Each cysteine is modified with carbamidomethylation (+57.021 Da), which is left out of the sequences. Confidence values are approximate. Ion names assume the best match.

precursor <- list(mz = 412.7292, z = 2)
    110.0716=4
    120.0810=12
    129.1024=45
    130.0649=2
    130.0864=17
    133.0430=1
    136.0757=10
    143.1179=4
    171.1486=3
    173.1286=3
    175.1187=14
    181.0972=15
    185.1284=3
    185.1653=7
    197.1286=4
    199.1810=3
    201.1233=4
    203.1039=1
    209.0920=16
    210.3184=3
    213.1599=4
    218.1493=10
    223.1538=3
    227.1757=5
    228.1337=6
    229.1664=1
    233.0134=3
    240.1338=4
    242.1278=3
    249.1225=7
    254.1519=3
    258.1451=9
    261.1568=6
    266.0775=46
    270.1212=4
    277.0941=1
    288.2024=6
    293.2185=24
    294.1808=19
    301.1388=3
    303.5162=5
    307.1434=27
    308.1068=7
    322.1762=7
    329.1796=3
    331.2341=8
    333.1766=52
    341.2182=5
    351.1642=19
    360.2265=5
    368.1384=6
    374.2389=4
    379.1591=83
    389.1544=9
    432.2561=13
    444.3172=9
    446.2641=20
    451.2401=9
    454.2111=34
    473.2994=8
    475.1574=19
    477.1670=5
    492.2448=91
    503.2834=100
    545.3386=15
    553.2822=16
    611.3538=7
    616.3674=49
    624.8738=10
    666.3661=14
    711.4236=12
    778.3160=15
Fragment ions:
y5	503.2834
y3	333.1766
y6	616.3674
y1-H2O	129.1024
y4	446.2641
a3	294.1808
y1-NH3	130.0864
b2	209.0920
a2	181.0972
y2-H2O	258.1451
b3	322.1762
int. GLG	228.1337
int. LGLG	341.2182
Leading candidate: (-17.03)-QPLGLGEK (0.98)
Calculated mass: 823.4440 Da | Explained intensity: 35% | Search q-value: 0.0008 | Protein: Uncharacterized protein (CHLRE_14g616700v5, A0A2K3CXM6) | Residues: 230-237 | Organism: Chlamydomonas reinhardtii | Measured neutral mass: 823.444 Da | Order not fixed by the main ion series: Q1-P2, G6-K8

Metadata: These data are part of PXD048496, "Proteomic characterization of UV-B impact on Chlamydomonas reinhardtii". Taxon: Chlamydomonas reinhardtii. Experimental condition: material: cells, membrane-enriched pellet; treatment: UV-B; time: 16 h; medium: High Salt Medium. The protease used was trypsin. Instrument | Q Exactive HF.